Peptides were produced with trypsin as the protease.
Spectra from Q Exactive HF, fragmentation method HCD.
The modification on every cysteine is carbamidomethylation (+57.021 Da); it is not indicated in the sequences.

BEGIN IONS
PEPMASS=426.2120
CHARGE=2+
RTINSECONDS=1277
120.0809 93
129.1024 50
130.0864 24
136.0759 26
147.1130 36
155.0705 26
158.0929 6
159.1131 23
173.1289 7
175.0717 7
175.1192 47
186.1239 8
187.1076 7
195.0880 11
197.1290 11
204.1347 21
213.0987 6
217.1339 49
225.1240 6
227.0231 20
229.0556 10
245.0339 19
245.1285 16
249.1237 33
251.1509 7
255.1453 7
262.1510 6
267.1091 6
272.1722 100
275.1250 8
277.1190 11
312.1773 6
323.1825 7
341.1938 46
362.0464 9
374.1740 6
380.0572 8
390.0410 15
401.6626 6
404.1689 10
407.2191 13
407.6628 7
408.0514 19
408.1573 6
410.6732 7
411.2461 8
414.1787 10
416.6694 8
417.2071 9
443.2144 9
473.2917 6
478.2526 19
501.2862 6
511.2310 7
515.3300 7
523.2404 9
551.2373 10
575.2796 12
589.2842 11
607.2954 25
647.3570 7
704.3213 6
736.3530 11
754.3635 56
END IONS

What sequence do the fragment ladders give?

The precursor m/z of 426.2120 at charge 2+ translates to a neutral mass of 850.409 Da.

y series, C-terminal end first, starting from the mass of water plus a proton (19.018):
y1 147.1130: +128.0952 = K
y2 204.1347: +57.0217 = G
y3 341.1938: +137.0591 = H
y4 478.2526: +137.0588 = H
y5 607.2954: +129.0428 = E
y6 754.3635: +147.0681 = F
Delta mass, final y ion to intact peptide (MH+): 97.05 = P

b series, read from the N-terminus, beginning at a proton (1.007):
b2 245.1285: +244.1212 = possibly F + P, or L/I + M (order not shown)
b3 374.1740: +129.0455 = E
b4 511.2310: +137.0570 = H
Delta mass, final b ion to full peptide (MH+ minus water): 322.18 = an unread stretch

PFEHHGK matches; calculated mass 850.409 Da.

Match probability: 99%
Peaks accounted for: 147.1130 y1 | 204.1347 y2 | 341.1938 y3 | 478.2526 y4 | 607.2954 y5 | 754.3635 y6 | 245.1285 b2 | 374.1740 b3 | 511.2310 b4 | 129.1024 y1-18 | 130.0864 y1-17 | 186.1239 y2-18 | 187.1076 y2-17 | 323.1825 y3-18 | 589.2842 y5-18 | 736.3530 y6-18 | 217.1339 a2 | 417.2071 precursor-18^2 | 404.1689 int(EHH) | 414.1787 int(FEH) | 551.2373 int(FEHH) | 120.0809 immonium F